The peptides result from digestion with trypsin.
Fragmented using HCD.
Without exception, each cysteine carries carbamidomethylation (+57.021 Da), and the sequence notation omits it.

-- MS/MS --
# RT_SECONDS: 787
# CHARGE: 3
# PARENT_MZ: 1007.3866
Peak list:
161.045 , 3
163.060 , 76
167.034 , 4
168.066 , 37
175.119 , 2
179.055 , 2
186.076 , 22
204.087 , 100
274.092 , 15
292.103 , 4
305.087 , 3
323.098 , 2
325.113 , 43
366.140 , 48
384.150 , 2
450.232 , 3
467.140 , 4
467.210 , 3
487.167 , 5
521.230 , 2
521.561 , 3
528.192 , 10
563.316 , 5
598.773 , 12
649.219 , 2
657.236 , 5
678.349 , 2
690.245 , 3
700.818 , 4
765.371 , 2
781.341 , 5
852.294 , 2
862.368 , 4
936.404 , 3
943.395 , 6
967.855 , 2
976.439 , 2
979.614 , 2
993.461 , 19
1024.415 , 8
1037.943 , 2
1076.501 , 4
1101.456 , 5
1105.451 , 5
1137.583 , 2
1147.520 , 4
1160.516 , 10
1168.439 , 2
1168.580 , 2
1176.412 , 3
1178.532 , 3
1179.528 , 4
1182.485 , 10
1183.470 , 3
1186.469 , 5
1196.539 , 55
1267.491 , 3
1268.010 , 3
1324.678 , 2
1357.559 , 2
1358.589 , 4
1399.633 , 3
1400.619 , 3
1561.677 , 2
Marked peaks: 168.066: HexNAc-2H2O oxonium, 175.119: y1, 186.076: HexNAc-H2O oxonium, 204.087: HexNAc oxonium, 366.140: HexHexNAc oxonium, 450.232: y4, 467.210: Y2 3+, 521.230: Y3 3+, 521.561: Y3 3+ isotope, 528.192: Hex2HexNAc oxonium, 563.316: y5, 598.773: Y1 2+, 678.349: y6, 765.371: y7, 781.341: Y3 2+, 862.368: Y4 2+, 943.395: Y5 2+, 993.461: Y0, 1196.539: Y1, 1399.633: Y2, 1561.677: Y3
Assignment: NNSDISSTR with an N-glycan of about 2027 Da, composition not settled, 90%